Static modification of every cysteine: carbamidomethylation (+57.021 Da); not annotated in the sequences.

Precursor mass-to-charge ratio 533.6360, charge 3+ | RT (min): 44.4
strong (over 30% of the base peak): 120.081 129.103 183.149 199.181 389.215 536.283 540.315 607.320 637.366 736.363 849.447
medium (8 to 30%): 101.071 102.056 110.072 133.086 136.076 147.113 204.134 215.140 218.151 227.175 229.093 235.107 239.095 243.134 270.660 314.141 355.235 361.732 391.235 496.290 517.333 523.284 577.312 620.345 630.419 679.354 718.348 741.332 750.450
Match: LLQANPILEAFGNAK
P(correct): 0.50
Also possible: IIQANPLLEAFGNAK - 0.50
Leucine and isoleucine cannot be told apart here.
Precursor neutral mass: 1597.886 Da
Ions assigned, assuming the first: y1 +K = 147.11 | y2 +A = 218.15 | y4 +GN = 389.22 | y5 +F = 536.28 | y6 +A = 607.32 | y7 +E = 736.36 | y8 +L = 849.45 | b2 +LL = 227.18 | b3 +Q = 355.24 | b5 +AN = 540.32 | b6 +P = 637.37 | b7 +I = 750.45 | y1-H2O = 129.10 | y7-H2O = 718.35 | b5-NH3 = 523.28 | b6-NH3 = 620.35 | a2 = 199.18 | internal-LE-CO = 215.14 | internal-LE = 243.13 | imm(Q) = 101.07 | imm(E) = 102.06 | imm(F) = 120.08

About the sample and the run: Species of origin: Homo sapiens. Recorded for this sample: strain: HUVEC; material: endothelial cell lysate immunoprecipitate; method: nanoLC-MS/MS Q Exactive, label-free DDA. Fragmentation method: HCD.